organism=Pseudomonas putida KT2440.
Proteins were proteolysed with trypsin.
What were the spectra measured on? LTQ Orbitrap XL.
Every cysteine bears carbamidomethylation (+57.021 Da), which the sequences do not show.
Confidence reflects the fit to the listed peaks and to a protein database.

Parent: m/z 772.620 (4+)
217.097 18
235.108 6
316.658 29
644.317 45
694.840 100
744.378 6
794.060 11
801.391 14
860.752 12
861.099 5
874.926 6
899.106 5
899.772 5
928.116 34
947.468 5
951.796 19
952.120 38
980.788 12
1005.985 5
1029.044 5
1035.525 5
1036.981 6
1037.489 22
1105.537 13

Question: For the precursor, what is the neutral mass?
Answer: The neutral mass is 3086.451 Da, from (m/z − 1.00728) × 4.

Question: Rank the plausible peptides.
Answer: FSASDAEGLAKDFFNVTGTATPLDGERDR
Probability correct: 0.99
Could also be: nothing close

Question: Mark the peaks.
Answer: 316.658 (y5++); 644.317 (y12++); 694.840 (y13++ +T); 744.378 (y14++ +V); 801.391 (y15++ +N); 874.926 (y16++ +F); 1005.985 (y18++ +DF); 1105.537 (y20++ +AK); 794.060 (y22+++ +GL); 860.752 (y24+++ +AE); 899.106 (y25+++ +D); 928.116 (y26+++ +S); 951.796 (y27+++ +A); 980.788 (y28+++ +S); 235.108 (b2 +FS); 217.097 (b2-H2O)

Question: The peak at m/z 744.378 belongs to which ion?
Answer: Assignment for m/z 744.378: y14++, i.e. the last 14 residues (VTGTATPLDGERDR), charge 2+.

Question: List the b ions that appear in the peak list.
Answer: b2.

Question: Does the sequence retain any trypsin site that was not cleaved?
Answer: The number of missed sites is 2: after K11 and R27.

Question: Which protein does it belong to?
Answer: Aminotransferase (PP_3361, Q88HJ5), residues 11 to 39.